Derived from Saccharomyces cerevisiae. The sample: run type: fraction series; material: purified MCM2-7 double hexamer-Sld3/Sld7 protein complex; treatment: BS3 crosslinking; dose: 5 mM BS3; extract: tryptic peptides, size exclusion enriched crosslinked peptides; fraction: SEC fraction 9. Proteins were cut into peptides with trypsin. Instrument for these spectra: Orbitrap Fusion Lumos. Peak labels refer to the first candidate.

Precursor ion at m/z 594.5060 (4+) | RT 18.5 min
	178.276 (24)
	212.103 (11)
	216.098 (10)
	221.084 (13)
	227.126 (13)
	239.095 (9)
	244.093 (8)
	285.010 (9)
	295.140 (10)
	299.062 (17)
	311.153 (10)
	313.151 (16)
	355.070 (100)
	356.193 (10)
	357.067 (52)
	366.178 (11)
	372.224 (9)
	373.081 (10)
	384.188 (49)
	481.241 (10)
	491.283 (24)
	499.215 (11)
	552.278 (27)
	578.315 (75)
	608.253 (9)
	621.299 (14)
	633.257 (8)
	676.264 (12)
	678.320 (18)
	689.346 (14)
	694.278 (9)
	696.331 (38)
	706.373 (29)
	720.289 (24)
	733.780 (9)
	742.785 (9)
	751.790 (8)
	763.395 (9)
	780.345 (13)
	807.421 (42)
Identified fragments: 212.103 b2; 216.098 ASG internal; 295.140 b3-H2O; 313.151 b3; 384.188 NTPA internal; 481.241 b5; 491.283 y5; 578.315 y6; 678.320 b8-H2O; 689.346 y7-NH3; 696.331 b8; 706.373 y7; 807.421 y8
Plausible peptides: {"PNTPASGANGDGS(ph)M(ox)SQTQSGSTVK": "possible, 45%", "PNTPASGANGDGSM(ox)S(ph)QTQSGSTVK": "unlikely, 30%", "PNTPAS(ph)GANGDGSM(ox)SQTQSGSTVK": "unlikely, 10%"}
Positional isomers that this scan does not fully resolve.